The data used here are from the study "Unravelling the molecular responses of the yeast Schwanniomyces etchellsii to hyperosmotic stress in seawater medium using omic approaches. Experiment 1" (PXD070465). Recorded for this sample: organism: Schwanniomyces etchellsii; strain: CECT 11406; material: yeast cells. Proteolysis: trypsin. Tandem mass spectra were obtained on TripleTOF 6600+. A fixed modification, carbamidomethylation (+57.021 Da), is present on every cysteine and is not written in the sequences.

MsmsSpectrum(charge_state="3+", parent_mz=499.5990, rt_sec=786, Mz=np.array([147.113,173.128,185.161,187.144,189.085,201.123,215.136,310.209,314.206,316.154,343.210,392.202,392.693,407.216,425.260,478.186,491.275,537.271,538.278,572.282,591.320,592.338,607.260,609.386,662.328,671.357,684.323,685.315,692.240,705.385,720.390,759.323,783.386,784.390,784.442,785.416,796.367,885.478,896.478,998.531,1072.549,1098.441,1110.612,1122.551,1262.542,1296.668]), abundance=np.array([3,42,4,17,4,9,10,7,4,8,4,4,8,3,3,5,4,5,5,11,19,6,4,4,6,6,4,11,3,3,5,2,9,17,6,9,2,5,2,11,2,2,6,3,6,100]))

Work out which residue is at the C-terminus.
The residue is arginine (R).

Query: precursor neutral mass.
Using (m/z − 1.00728) × 3, the mass is 1495.775 Da.

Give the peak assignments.
425.260 = y3 +IHR | 609.386 = y5 +AL | 491.275 = y8²⁺ +TRD | 1110.612 = y9 +E | 591.320 = y10²⁺ +A | 1296.668 = y11 +D | 705.385 = y12²⁺ +L | 201.123 = b2 +SL | 316.154 = b3 +D | 173.128 = a2

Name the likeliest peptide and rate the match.
1. SLDAETRDALIHR (99%)